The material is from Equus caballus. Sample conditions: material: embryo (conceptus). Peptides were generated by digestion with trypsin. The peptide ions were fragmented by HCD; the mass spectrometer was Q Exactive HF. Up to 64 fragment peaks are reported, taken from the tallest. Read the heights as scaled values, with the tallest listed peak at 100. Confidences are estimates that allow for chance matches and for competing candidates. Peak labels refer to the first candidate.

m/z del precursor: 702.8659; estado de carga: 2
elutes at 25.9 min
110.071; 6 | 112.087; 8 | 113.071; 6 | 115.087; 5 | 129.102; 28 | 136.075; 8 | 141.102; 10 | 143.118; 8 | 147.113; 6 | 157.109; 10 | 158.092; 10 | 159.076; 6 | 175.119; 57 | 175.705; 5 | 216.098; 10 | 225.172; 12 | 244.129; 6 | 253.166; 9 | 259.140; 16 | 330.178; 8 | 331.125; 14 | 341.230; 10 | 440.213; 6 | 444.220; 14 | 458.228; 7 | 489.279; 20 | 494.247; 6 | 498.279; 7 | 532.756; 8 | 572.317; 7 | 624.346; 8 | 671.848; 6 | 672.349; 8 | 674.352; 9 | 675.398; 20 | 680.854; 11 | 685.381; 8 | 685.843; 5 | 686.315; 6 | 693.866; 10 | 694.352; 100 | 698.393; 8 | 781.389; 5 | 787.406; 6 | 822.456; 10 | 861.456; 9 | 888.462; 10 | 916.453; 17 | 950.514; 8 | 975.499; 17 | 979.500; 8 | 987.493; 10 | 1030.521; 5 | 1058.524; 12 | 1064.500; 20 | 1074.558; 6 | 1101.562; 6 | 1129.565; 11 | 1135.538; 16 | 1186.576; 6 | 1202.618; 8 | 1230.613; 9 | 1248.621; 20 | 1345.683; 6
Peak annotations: 112.087: imm R-NH3 | 136.075: imm Y | 157.109: y1-H2O | 158.092: y1-NH3 | 175.119: y1 | 244.129: internal AAT | 253.166: b2-NH3 | 259.140: y2-NH3 | 330.178: y3-NH3 | 341.230: b3 | 489.279: y5 | 494.247: b8++ | 532.756: y9++ | 624.346: b5 | 693.866: precursor-H2O++ | 694.352: precursor-NH3++ | 781.389: y7 | 787.406: b6 | 888.462: a7 | 916.453: b7 | 987.493: b8 | 1058.524: b9 | 1064.500: y9 | 1101.562: a10 | 1129.565: b10 | 1135.538: y10 | 1202.618: a11 | 1230.613: b11 | 1248.621: y11
Suggested sequence: RLAPE(cam)YEAAATR - moderate
Precursor neutral mass: 1403.717 Da